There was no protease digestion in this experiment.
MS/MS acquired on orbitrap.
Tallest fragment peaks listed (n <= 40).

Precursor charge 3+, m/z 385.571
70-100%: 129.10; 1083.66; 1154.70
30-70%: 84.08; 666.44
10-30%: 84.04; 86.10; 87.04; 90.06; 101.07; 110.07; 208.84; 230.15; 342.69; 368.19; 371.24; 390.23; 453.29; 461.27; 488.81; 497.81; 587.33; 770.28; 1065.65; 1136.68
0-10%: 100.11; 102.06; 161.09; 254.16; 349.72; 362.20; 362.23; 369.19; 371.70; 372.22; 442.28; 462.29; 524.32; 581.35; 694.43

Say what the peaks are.
Imm-Q-NH3 at 84.04; Imm-K-NH3 at 84.08; Imm-L/I at 86.10; y(1) at 90.06; Imm-Q at 101.07; y(2) at 161.09; y(4)-H2O at 372.22; y(4) at 390.23; b(4) at 453.29; y(5) at 461.27; b(9)-H2O²⁺ at 488.81; b(9)²⁺ at 497.81; b(10)-H2O²⁺ at 524.32; b(5) at 581.35; a(6) at 666.44; b(6) at 694.43; b(10) at 1065.65; y(10) at 1083.66; precursor at 1154.70

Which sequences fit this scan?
{"APRKQLATKAA": "99%"}

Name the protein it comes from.
Histone H3.3 (H3-3A, P84243), residues 16 to 26; it is shared, with other genes numbering 4.

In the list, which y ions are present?
y1, y2, y4, y5 and y10.

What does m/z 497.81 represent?
That peak, m/z 497.81, is b(9)²⁺: the first 9 residues (APRKQLATK), charge 2+.

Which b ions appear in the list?
b4, b5, b6, b9 and b10.